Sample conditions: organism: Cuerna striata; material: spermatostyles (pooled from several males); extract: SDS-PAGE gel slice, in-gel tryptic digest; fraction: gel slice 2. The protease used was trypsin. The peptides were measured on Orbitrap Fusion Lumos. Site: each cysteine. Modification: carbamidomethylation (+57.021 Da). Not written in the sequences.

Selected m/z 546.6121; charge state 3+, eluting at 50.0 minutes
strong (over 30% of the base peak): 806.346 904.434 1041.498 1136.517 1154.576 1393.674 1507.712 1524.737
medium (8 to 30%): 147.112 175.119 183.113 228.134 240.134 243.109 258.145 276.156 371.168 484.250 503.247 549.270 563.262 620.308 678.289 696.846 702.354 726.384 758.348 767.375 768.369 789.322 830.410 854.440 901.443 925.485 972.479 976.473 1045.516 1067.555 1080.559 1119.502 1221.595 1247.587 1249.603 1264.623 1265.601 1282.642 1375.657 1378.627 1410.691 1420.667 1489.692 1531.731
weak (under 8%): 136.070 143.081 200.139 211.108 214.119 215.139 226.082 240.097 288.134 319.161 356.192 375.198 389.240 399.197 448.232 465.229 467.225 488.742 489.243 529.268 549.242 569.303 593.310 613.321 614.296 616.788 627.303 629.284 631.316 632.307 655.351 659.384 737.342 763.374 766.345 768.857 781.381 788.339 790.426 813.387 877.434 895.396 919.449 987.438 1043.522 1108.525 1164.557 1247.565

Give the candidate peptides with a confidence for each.
* INQQLHHFACLEK (confidence 99%)

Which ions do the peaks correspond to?
147.112 → y1
276.156 → y2
389.240 → y3
549.270 → y4
620.308 → y5
767.375 → y6
904.434 → y7
1041.498 → y8
1154.576 → y9
1282.642 → y10
1410.691 → y11
1524.737 → y12
228.134 → b2
356.192 → b3
484.250 → b4
258.145 → y2-18
1264.623 → y10-18
1265.601 → y10-17
1393.674 → y11-17
696.846 → y11-18^2
1507.712 → y12-17
211.108 → b2-17
467.225 → b4-17
616.788 → b10-17^2
200.139 → a2
243.109 → int(NQ)
371.168 → int(NQQ)

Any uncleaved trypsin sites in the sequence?
No site was missed.

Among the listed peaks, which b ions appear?
b2, b3 and b4.